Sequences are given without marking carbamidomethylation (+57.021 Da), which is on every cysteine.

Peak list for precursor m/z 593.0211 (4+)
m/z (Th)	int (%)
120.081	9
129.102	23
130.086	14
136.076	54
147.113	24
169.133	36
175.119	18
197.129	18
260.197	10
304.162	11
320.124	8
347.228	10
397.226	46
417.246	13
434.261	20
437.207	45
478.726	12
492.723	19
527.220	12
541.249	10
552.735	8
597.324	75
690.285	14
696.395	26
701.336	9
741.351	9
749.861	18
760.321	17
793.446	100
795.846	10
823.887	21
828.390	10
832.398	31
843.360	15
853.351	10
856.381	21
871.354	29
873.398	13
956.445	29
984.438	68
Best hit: EGSDRYYPPREEETNEIER [0.90]
Calculated monoisotopic mass: 2368.0567 Da
Precursor error: -0.6 ppm
Share of listed intensity explained: 25%
Protein match: Cysteine-rich secretory protein LCCL domain-containing 1 (CRISPLD1, Q9H336)
Organism: Homo sapiens
Neutral mass: 2368.055 Da
Annotation: y1 175.119, y2 304.162, y3 417.246, y11^2 701.336, y12^2 749.861, b7 871.354, y7-17 873.398, y12-17^2 741.351, b5-18 527.220, b6-18 690.285, b7-18 853.351, b13-18^2 795.846, a7 843.360, imm Y 136.076

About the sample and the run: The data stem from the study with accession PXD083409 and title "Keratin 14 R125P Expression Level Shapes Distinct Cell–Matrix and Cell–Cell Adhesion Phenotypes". In terms of species, the sample is from Homo sapiens. Experimental condition: material: integrin adhesion complexes from keratinocytes; time: 72 h culture; extract: DTBP-crosslinked integrin adhesion complex isolation, in-gel trypsin digestion. The digestion used trypsin. Acquired on Q Exactive HF.